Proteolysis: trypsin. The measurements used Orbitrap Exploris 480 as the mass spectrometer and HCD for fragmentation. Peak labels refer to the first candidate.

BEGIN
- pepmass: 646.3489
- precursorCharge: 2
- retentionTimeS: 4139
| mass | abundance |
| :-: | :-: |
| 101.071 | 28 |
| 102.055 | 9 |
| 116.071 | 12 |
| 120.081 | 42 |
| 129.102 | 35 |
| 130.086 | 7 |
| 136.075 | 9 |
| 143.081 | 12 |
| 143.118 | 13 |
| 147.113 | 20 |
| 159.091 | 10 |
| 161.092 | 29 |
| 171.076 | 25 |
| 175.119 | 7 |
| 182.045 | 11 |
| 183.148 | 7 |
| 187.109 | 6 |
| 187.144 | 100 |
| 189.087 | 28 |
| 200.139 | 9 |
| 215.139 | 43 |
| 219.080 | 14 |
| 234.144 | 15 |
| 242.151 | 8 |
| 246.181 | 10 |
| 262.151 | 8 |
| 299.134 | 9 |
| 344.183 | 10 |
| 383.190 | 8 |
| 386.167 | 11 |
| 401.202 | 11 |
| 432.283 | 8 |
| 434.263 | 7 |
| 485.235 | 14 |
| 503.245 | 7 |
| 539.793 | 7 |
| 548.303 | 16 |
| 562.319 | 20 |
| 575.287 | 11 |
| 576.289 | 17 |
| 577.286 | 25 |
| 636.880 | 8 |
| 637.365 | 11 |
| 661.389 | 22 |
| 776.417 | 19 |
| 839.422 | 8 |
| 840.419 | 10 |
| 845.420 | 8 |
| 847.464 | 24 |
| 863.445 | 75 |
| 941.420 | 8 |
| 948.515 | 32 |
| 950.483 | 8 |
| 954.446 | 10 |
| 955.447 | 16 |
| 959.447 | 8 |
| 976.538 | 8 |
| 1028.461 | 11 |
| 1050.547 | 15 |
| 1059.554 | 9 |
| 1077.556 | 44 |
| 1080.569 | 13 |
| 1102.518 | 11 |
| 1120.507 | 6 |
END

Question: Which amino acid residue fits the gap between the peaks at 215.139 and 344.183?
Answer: A residue mass of 129.043, that of glutamate (E), matches the observed gap of 129.044.

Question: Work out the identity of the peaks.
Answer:
187.14 a2+
1077.56 y9+
215.14 b2+
129.10 y1-H2O+
948.52 y8+
101.07 immonium Q
847.46 y7+
661.39 y6+
147.11 y1+
562.32 y5+
344.18 b3+
246.18 y2+
159.09 immonium W
1059.55 y9-H2O+
102.06 immonium E
130.09 y1-NH3+

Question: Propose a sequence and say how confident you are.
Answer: TLETWVTQSVK
Chance of being right: 99%
Also possible: none close